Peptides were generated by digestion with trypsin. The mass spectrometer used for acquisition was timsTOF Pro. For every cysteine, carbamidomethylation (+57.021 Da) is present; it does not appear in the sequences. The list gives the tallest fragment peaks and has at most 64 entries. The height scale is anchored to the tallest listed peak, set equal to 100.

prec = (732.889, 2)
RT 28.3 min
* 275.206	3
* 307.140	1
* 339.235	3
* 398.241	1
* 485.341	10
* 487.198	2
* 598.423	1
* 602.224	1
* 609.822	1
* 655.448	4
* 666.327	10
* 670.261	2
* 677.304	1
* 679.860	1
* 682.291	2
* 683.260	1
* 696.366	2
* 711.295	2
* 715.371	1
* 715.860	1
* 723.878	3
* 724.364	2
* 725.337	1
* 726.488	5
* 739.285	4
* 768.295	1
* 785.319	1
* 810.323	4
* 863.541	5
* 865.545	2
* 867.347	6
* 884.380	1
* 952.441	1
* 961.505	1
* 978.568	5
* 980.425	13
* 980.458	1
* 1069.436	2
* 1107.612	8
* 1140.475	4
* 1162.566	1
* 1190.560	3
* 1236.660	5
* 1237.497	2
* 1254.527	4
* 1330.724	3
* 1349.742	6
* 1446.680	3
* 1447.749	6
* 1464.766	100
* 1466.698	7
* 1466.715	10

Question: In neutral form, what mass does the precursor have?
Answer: 1463.763 Da [(m/z − 1.00728) × 2].

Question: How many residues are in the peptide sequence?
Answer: Residues: 13.

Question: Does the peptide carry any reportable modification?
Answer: No.

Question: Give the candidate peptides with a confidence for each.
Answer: DLEEDHAGIPLKK
Chance of being right: 0.99

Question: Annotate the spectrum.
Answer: y_2 at 275.206, int PLK at 339.235, y_4 at 485.341, b_4 at 487.198, y_5 at 598.423, b_5 at 602.224, y_11-H2O++ at 609.822, y_6 at 655.448, a_6 at 711.295, parent-H2O++ at 723.878, parent-NH3++ at 724.364, y_7 at 726.488, b_6 at 739.285, b_7 at 810.323, y_8 at 863.541, b_8 at 867.347, y_9 at 978.568, b_9 at 980.425, y_10 at 1107.612, a_11 at 1162.566, b_11 at 1190.560, y_11 at 1236.660, y_12 at 1349.742, parent at 1464.766

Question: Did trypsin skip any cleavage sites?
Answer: 1, on the C-terminal side of K12.

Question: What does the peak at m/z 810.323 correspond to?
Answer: At m/z 810.323: b_7, corresponding to the first 7 residues (DLEEDHA), charge 1+.

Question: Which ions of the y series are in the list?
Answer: y2, y4, y5, y6, y7, y8, y9, y10, y11 and y12.

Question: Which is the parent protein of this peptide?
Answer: Elongation factor 2 (LOC109105659, A0A8C1XBA2, Cyprinus carpio), residues 560 to 572; it is shared, with other genes numbering 19.